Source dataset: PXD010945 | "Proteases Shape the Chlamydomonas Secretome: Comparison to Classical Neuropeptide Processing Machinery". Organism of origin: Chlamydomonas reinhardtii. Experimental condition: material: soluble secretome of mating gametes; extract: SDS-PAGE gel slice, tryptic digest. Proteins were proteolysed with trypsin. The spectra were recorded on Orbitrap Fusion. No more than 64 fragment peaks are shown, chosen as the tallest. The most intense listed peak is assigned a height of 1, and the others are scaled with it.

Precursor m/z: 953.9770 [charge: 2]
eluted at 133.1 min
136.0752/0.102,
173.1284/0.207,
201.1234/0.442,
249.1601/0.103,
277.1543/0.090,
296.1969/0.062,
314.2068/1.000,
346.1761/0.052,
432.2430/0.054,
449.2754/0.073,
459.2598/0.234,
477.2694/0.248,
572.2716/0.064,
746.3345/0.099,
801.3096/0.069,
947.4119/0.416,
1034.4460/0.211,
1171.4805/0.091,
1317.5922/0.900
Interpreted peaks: [(572.27, "y4"), (947.41, "y7"), (1034.45, "y8"), (1317.59, "y11"), (201.12, "b2"), (314.21, "b3"), (477.27, "b4"), (296.20, "b3-H2O"), (459.26, "b4-H2O"), (173.13, "a2"), (449.28, "a4"), (249.16, "int(LY-CO)"), (277.15, "int(LY)"), (801.31, "int(PYDFYD)"), (136.08, "Imm-Y")]
Matches:
  SILYIPSVSPYDFYDK - 0.90
Calculated monoisotopic mass: 1905.9400 Da
Precursor error: -0.3 ppm
Cleavages seen: 7 of 15
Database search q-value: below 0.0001
From protein: Heat shock protein 90B (HSP90B, A0A220IUF1)
Position in protein: 388-403
Protein's organism: Chlamydomonas reinhardtii